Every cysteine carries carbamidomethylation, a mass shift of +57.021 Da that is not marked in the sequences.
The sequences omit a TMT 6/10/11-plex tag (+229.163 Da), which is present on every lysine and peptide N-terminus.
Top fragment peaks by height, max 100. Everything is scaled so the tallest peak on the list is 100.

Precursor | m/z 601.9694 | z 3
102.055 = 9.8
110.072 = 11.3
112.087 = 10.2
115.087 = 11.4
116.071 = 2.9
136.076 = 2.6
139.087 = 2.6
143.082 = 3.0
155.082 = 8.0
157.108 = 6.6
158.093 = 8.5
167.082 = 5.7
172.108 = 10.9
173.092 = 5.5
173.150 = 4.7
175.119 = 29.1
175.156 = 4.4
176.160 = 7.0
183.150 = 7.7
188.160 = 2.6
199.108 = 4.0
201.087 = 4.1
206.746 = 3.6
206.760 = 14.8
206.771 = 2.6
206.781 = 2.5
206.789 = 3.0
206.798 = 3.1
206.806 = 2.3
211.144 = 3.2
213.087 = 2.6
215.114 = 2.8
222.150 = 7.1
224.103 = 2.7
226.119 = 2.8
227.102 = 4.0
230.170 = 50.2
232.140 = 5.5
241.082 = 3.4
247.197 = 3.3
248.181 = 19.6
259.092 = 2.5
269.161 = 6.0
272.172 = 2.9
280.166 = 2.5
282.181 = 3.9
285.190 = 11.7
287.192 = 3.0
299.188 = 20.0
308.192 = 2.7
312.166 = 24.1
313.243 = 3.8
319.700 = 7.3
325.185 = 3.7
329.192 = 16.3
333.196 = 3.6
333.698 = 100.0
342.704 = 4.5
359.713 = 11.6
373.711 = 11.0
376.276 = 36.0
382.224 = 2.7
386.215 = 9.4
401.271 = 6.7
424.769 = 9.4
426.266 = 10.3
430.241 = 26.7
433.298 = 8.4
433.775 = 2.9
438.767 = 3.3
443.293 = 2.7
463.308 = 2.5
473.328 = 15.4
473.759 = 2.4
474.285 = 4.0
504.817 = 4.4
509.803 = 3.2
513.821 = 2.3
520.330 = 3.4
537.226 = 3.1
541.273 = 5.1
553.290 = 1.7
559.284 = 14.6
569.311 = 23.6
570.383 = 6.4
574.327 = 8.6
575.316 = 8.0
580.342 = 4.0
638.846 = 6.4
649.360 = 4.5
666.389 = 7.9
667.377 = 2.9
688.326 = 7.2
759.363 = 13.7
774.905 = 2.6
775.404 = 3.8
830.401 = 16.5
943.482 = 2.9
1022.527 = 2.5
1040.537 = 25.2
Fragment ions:
ion	m/z
y1	175.119
y2	232.140
y3	329.192
y4	430.241
y5	559.284
y6	688.326
y7	759.363
y8	830.401
y9	943.482
y10	1040.537
b1	287.192
b2	443.293
b2²⁺	222.150
b4²⁺	299.188
y1-H2O	157.108
y1-NH3	158.093
y2-NH3	215.114
y3-NH3	312.166
y5-H2O	541.273
y10-H2O	1022.527
b2-NH3	426.266
b4-NH3	580.342
b5-H3PO4	666.389
b5-H3PO4²⁺	333.698
b6-H3PO4²⁺	382.224
b7-H3PO4²⁺	438.767
b8-H3PO4²⁺	474.285
b9-H3PO4²⁺	509.803
b10-H3PO4²⁺	574.327
b11-H3PO4²⁺	638.846
precursor-H3PO4³⁺	569.311
internal AA-CO	115.087
internal AA	143.082
internal PG	155.082
internal AE-CO	173.092
internal PL-CO	183.150
internal TP	199.108
internal AE	201.087
internal PL	211.144
internal EE-H2O	241.082
internal EE	259.092
internal PLA	282.181
E immonium	102.055
R-NH3 immonium	112.087
cleaved tag	230.170
Proposed sequence: GRPGS[+79.9663]PLAAEETPGR, confident
Chemical formula: C70[13C]4H124N22[15N]O27P
Theoretical neutral mass: 1802.8879 Da
Precursor mass error: -0.9 ppm
Bond coverage: 13 of 14

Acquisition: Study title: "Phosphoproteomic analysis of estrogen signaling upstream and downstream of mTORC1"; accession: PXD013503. The origin of the sample is Homo sapiens. The sample: strain: MCF-7; material: cells; mixed conditions: estrogen; estrogen plus rapamycin. Instrument | Q Exactive.